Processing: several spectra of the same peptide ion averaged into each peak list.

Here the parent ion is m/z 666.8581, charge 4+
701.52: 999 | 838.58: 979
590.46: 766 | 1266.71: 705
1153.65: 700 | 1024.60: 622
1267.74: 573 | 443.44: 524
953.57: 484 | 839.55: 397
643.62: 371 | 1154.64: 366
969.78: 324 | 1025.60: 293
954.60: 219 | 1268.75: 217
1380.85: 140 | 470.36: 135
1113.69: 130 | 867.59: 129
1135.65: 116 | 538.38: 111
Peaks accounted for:
m/z 701.52: y6
m/z 838.58: y7
m/z 953.57: y8
m/z 1024.60: y9
m/z 1153.65: y10
m/z 1266.71: y11
m/z 969.78: y18++
m/z 590.46: b5
m/z 443.44: b8++
m/z 1113.69: b10
m/z 643.62: b12++
m/z 470.36: y4-NH3
m/z 1135.65: y10-H2O
m/z 867.59: b8-H2O
m/z 1380.85: b13-H2O
m/z 839.55: y7 isotope
m/z 954.60: y8 isotope
m/z 1025.60: y9 isotope
m/z 1154.64: y10 isotope
m/z 1267.74: y11 isotope
Interpretation: (+42.01)-AHLLLHGTLDATILEADHLTNPTR (90%)
PTMs: acetylation on the N-terminus
Molecular formula: C117H190N34O37
Calculated monoisotopic mass: 2663.4031 Da
Matched intensity: 96%
Residues the ladder does not order: A1-L5, G7-T8, L9-D10, A11-T12, L19-R24

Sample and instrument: Sample origin: Zea mays. The method of fragmentation was HCD. Fragments were measured at unit resolution, so match them within 0.5 m/z.